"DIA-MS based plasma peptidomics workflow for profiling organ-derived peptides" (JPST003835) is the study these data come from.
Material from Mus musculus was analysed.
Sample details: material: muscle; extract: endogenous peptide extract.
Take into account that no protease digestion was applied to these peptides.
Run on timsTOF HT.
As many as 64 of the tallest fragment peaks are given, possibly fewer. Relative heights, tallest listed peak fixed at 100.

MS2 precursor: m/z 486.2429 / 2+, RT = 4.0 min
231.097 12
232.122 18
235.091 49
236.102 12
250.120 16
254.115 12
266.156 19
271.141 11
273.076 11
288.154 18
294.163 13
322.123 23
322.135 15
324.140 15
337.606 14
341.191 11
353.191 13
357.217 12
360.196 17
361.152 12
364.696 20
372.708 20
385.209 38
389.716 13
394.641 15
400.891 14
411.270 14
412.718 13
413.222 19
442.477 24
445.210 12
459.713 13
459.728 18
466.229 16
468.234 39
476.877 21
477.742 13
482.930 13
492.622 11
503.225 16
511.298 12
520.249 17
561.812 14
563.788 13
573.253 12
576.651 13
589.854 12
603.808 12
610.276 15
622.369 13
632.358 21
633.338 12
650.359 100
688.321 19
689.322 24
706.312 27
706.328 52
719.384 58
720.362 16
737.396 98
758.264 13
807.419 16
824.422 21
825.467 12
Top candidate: KHPSSISSE
Confidence: 95%
Mods: none
Elemental formula: C40H66N12O16
Precursor mass error: -0.7 ppm
Matched intensity: 46%
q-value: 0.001
Source protein: Seminal vesicle secretory protein 5 (Svs5, P30933)
Residues: 69-77
Observed mass: 970.471 Da
Explained peaks: y2+ = 235.091 | b2+ = 266.156 | int SSI = 288.154 | y3+ = 322.123 | b7-H2O++ = 360.196 | int PSSI = 385.209 | b8++ = 412.718 | b5-NH3+ = 520.249 | a6+ = 622.369 | b6-H2O+ = 632.358 | b6-NH3+ = 633.338 | b6+ = 650.359 | y7-H2O+ = 688.321 | y7+ = 706.328 | b7-H2O+ = 719.384 | b7-NH3+ = 720.362 | b7+ = 737.396 | b8+ = 824.422